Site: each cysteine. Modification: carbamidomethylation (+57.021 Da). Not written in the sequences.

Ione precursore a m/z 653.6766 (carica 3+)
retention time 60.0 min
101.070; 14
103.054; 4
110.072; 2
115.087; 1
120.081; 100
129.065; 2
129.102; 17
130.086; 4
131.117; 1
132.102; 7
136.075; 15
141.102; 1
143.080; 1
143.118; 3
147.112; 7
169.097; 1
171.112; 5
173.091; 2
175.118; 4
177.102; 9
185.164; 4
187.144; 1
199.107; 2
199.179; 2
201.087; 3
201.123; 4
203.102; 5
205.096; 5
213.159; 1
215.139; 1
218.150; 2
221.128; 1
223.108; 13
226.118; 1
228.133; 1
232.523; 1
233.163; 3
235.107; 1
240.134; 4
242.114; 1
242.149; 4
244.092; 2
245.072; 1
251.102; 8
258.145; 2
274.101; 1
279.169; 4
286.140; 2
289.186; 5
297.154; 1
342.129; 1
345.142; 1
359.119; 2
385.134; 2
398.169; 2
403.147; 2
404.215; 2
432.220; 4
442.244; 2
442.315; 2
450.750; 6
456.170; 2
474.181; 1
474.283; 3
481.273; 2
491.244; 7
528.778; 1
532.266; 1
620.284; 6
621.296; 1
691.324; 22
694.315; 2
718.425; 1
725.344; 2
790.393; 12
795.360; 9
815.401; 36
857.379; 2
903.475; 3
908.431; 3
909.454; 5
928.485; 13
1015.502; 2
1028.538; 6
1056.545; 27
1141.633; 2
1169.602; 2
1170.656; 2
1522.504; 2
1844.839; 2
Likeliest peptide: FGIRPEDLQLVAESDAAK 99%
PTMs: none
Chemical formula: C86H139N23O29
Calculated monoisotopic mass: 1958.0109 Da
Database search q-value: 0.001
Measured neutral mass: 1958.008 Da
Termini: one end was not made by the enzyme
Fragment annotation: 147.112 -> y1, 218.150 -> y2, 289.186 -> y3, 404.215 -> y4, 491.244 -> y5, 620.284 -> y6, 691.324 -> y7, 790.393 -> y8, 903.475 -> y9, 205.096 -> b2, 474.283 -> b4, 815.401 -> b7, 928.485 -> b8, 1056.545 -> b9, 528.778 -> b9^2+, 129.102 -> y1-H2O, 130.086 -> y1-NH3, 201.123 -> y2-NH3, 177.102 -> a2, 115.087 -> int. AA-CO, 143.080 -> int. AA, 143.118 -> int. GI-CO, 171.112 -> int. GI, 173.091 -> int. AE-CO, 185.164 -> int. LV-CO, 201.087 -> int. AE, 213.159 -> int. LV, 242.149 -> int. LQ, 274.101 -> int. SDA, 342.129 -> int. PED, 345.142 -> int. SDAA, 403.147 -> int. AESD, 101.070 -> imm. Q, 120.081 -> imm. F

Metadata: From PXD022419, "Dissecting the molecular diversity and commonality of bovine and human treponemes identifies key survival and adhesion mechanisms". Conditions of this sample: material: cell pellet. For digestion, trypsin was used. The measurements were made on Q Exactive.